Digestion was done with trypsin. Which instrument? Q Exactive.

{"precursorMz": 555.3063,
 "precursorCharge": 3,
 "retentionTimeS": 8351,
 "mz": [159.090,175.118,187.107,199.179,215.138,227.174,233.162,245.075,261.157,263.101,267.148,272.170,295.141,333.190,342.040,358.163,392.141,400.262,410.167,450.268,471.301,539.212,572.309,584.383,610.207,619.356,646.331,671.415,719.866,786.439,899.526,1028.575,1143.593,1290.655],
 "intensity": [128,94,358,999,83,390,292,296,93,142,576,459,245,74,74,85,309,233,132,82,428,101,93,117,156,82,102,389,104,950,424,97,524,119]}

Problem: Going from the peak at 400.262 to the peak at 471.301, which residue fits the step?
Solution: Gap: 71.039 | Match: alanine (A) | Residue mass: 71.037

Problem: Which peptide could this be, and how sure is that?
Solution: ILFFDEIDSIAKPR 99%

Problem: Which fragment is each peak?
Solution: 199.179 a(2), 786.439 y(7), 267.148 internal FF-28, 1143.593 y(10), 272.170 y(2), 471.301 y(4), 899.526 y(8), 227.174 b(2), 671.415 y(6), 392.141 internal FDE, 245.075 internal DE, 233.162 internal LF-28, 295.141 internal FF, 400.262 y(3), 263.101 internal FD, 410.167 internal FFD, 1290.655 y(11), 584.383 y(5), 539.212 internal FFDE, 1028.575 y(9), 175.118 y(1), 261.157 internal LF, 450.268 y(8)(2+)

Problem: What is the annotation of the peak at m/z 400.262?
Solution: m/z 400.262 corresponds to y(3), i.e. the last 3 residues (KPR), charge 1+.

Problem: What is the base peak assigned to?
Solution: Identity of m/z 199.179: a(2) - the first 2 residues (IL), charge 1+, minus CO.

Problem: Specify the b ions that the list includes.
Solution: b2.